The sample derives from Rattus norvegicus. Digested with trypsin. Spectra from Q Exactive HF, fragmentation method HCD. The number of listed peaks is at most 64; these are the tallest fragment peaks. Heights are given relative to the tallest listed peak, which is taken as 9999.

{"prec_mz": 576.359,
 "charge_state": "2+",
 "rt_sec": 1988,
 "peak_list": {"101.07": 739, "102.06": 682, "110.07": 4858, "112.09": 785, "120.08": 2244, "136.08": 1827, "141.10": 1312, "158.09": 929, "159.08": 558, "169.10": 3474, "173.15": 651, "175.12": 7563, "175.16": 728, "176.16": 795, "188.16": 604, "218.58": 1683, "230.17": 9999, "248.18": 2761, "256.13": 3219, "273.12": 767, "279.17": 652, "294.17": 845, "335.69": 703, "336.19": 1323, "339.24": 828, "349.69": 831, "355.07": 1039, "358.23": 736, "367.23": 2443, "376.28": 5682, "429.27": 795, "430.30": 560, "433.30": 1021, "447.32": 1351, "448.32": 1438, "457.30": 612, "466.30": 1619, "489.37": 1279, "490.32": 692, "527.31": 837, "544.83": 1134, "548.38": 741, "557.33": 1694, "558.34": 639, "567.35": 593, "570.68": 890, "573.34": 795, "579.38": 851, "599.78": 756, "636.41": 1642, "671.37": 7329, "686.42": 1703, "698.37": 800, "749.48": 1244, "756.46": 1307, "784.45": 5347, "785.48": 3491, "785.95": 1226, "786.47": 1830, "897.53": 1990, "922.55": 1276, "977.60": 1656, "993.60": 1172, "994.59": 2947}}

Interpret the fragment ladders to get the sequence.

The precursor ion (m/z 576.359, charge 2+) has a neutral mass of 1150.703 Da.

y ladder (C-terminus first), start = water + proton (19.018):
y1 175.12: +156.10 = R
y(n) 573.34: +398.22 = residues left unassigned
y(n) 686.42: +113.08 = L/I
y(n) 785.48: +99.06 = V
Mass difference, last y ion to MH+: 366.23 = H with the terminal +229.16

b series, N-terminal residue first, counted from a proton (1.007):
b1 367.23: +366.22 = H with the terminal +229.16
b2 466.30: +99.07 = V
b3 579.38: +113.08 = L/I
b4 636.41: +57.03 = G
b5 749.48: +113.07 = L/I
b7 977.60: +228.12 = tentatively D + L/I, or E + V, order unknown
What remains between the final b ion and the whole peptide (MH+, less water)? 156.10 = R

What the steps support is (+229.16)-HVLGL[228.12]R; they leave the rest open. Mass does not tell L from I, so L stands for either.

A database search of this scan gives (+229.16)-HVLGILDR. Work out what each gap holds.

- LD: calculated 228.111, observed 228.12
Its calculated mass is 1150.703 Da, and the precursor gives 1150.703.

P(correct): 0.99
Peak assignments:
ion	m/z
imm H	110.07
imm R-NH3	112.09
y1-NH3	158.09
y1	175.12
tag ion	230.17
y2-NH3	273.12
a1	339.24
b1	367.23
b2	466.30
p-H2O++	567.35
y5	573.34
b3	579.38
b4	636.41
y6	686.42
b5	749.48
y7	785.48
b7	977.60